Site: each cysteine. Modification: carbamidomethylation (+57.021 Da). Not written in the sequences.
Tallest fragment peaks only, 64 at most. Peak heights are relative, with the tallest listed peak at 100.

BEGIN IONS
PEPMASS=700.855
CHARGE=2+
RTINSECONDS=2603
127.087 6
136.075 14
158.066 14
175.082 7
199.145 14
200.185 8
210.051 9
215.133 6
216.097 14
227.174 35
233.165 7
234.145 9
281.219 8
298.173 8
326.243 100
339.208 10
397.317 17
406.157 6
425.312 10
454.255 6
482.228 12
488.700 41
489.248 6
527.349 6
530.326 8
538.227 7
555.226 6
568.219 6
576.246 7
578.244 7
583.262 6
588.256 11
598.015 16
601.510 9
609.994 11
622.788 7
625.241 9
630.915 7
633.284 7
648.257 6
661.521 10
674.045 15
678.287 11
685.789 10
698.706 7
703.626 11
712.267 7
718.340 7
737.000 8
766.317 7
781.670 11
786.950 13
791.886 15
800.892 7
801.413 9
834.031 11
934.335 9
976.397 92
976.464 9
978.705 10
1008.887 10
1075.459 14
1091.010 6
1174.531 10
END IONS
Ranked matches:
#1 LLVVPMDGSHWF (prob. 0.75)
#2 something else (prob. 0.25)
Observed mass: 1399.695 Da
Peak annotations:
b2	227.174
b3	326.243
a4	397.317
b4	425.312
y8²⁺	488.700
y9²⁺	538.227
y4	576.246
PMDGSH internal	625.241
y5	633.284
y8	976.397
y9	1075.459
y10	1174.531

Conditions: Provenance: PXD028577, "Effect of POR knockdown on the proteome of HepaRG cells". Species of origin: Homo sapiens. Proteomic effects of CRISPR/Cas9-mediated POR knockdown in the human hepatic cell line HepaRG were studied. Two independent POR knockdown lines were compared with a vector control line using label-free LC-MS/MS, with three biological replicates each. Experimental condition: strain: HepaRG; material: differentiated HepaRG cells; genotype: vector control. Protease: trypsin. Spectra were acquired on 6550 iFunnel Q-TOF LC/MS.